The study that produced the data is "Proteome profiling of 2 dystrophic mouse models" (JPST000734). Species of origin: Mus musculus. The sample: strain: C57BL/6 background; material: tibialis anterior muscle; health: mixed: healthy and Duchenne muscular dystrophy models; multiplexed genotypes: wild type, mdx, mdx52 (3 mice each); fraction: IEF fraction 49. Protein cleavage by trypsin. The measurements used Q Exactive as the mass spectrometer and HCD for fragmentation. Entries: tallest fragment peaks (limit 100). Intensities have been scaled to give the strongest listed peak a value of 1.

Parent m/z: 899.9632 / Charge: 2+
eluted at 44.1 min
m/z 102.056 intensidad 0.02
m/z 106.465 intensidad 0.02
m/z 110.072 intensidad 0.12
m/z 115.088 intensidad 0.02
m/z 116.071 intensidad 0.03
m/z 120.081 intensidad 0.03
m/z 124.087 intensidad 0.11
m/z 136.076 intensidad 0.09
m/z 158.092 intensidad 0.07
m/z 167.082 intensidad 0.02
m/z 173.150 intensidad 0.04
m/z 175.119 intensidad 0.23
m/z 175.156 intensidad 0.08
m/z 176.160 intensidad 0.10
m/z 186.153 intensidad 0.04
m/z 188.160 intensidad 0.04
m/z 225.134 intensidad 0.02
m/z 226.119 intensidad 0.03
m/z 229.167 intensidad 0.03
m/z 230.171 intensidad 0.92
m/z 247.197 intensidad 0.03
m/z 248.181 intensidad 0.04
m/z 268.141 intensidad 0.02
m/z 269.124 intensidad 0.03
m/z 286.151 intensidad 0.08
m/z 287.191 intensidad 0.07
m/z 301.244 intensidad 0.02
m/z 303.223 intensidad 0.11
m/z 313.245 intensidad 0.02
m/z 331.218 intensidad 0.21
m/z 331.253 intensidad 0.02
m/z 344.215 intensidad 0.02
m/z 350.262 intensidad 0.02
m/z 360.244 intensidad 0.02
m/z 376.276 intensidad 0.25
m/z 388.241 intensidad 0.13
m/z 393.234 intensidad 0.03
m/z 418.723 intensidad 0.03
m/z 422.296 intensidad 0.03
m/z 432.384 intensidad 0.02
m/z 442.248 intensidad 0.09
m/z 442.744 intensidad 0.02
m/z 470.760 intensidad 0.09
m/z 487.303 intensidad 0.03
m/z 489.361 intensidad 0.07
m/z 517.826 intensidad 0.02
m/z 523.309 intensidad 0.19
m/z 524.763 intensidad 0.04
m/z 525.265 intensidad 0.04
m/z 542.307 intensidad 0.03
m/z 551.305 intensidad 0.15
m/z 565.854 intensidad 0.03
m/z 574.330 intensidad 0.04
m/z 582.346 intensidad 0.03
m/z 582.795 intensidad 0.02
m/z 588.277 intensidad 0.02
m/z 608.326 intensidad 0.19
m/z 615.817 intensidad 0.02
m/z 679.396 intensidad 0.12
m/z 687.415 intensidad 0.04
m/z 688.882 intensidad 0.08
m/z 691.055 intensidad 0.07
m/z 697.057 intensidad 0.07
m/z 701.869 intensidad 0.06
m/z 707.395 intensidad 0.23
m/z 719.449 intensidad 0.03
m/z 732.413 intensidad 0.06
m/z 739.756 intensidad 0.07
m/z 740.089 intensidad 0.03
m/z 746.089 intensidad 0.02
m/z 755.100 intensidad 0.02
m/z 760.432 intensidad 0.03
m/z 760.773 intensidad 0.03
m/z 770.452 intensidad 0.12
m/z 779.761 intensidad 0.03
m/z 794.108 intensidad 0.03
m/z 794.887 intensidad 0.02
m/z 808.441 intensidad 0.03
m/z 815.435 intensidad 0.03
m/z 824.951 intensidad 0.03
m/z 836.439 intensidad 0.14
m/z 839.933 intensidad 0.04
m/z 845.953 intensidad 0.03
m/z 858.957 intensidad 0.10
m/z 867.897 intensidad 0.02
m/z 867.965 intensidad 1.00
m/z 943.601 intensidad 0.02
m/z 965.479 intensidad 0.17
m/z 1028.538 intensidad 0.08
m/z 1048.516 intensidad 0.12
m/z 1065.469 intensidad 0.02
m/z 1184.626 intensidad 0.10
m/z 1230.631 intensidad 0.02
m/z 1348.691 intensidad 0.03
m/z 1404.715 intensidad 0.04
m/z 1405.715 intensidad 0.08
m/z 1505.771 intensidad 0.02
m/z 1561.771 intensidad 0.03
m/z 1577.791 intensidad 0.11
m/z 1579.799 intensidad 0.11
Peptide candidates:
1. [TMT6plex]-TGYGVEEM[Oxidation]ISALQR	confident
Precursor error: -0.9 ppm
Share of listed intensity explained: 59%
Bonds covered: 11 of 13
Protein: Nitric oxide-associated protein 1 (Noa1, Q9JJG9)
Residues: 322-335
Organism: Mus musculus
Fragment annotation:
- 867.965: p-CH4SO++
- 230.171: tag ion
- 175.119: y1
- 707.395: b5
- 331.218: b1
- 523.309: a3
- 608.326: b4
- 965.479: b7
- 551.305: b3
- 836.439: b6
- 388.241: b2
- 679.396: a5
- 770.452: y7-CH4SO
- 1048.516: b8-CH4SO
- 303.223: a1
- 1184.626: y11-CH4SO
- 136.076: Imm-Y
- 286.151: y2-NH3
- 1028.538: y9-CH4SO
- 158.092: y1-NH3
- 1404.715: y13-CH4SO
- 687.415: y6
- 574.330: y5
- 808.441: a6
- 487.303: y4
- 102.056: Imm-E
- 615.817: y11-H2O++
- 360.244: a2